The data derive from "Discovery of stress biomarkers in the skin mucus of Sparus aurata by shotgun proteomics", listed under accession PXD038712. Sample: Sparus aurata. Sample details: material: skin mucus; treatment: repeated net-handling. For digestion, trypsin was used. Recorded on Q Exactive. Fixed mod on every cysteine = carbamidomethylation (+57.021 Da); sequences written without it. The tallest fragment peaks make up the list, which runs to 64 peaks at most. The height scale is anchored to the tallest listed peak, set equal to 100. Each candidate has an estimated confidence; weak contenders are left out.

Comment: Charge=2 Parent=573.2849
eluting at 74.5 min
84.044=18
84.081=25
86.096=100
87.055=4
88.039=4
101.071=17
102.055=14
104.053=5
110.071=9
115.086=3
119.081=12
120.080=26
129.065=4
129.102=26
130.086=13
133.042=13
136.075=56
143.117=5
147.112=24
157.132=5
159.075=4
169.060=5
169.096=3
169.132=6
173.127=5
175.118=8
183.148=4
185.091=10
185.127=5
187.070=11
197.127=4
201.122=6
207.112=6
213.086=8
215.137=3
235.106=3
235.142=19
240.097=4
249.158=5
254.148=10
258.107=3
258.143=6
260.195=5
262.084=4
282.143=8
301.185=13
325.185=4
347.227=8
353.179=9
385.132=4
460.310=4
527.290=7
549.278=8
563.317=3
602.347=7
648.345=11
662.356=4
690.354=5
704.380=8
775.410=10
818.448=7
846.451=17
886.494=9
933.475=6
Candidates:
1. DPDGLVCTLR, probability 0.99
Modifications: only the fixed ones; Precursor error: +0.5 ppm; Matched intensity: 26%; Cleavages seen: 6 of 9; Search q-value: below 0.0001; Protein match: Tyrosine-protein kinase (ZAP70, A0A671XK92); Protein positions: 91-100; Residues whose order the peaks leave open: D1-P2, C7-L9
Assignments: immonium L/I (86.10) | a1 (88.04) | immonium C(cam) (133.04) | y1 (175.12) | a2 (185.09) | b2 (213.09) | b4 (385.13) | y4 (549.28) | y5 (648.35) | y7 (818.45) | y8 (933.48)